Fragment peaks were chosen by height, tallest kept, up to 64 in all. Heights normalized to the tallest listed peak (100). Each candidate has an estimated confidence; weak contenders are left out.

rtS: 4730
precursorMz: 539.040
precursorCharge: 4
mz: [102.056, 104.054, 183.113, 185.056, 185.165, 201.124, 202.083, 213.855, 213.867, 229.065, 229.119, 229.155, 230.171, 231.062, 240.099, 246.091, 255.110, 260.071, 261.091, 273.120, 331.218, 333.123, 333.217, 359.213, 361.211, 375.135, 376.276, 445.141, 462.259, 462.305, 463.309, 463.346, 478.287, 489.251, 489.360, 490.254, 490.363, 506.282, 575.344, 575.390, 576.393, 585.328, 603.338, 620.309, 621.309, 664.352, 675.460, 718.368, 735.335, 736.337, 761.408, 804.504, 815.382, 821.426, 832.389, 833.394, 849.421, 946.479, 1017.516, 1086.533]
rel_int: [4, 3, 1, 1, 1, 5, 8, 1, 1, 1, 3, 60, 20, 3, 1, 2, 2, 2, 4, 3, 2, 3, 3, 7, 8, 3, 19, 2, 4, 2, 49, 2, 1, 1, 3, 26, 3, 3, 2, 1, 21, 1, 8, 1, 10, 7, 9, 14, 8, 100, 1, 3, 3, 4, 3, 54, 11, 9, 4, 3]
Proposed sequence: [TMT6plex]-MEIDDLASNMEVISK[TMT6plex]
ID confidence: secure
Modifications: a TMT 6/10/11-plex tag on the N-terminus and a TMT 6/10/11-plex tag on K15
Share of listed intensity explained: 55%
Bond coverage: 12 of 14
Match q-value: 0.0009
From protein: Myosin-1 (Myh1, Q5SX40)
Residues: 1233-1247
Neutral mass: 2152.131 Da
Residues the ladder does not order: S8-M10
Assignments:
y1+	376.276
y2+	463.309
y3+	576.393
y4+	675.460
y5+	804.504
b1+	361.211
b2+	490.254
b3+	603.338
b4+	718.368
b5+	833.394
b6+	946.479
b7+	1017.516
b3-H2O+	585.328
b5-H2O+	815.382
b8-H2O+	1086.533
a1+	333.217
a2+	462.259
a3+	575.344
internal IS-H2O	183.113
internal IS	201.124
internal SN	202.083
internal ID	229.119
internal DD	231.062
internal NM	246.091
internal ASN-H2O	255.110
internal ME	261.091
internal ASN	273.120
internal SNM	333.123
internal NME	375.135
imm. E	102.056
imm. M	104.054
whole tag	230.171

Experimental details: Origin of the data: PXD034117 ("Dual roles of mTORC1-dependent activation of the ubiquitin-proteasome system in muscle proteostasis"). This one is from Mus musculus. Recorded for this sample: material: skeletal muscle. The digesting enzyme was trypsin. For these measurements the instrument was Q Exactive HF.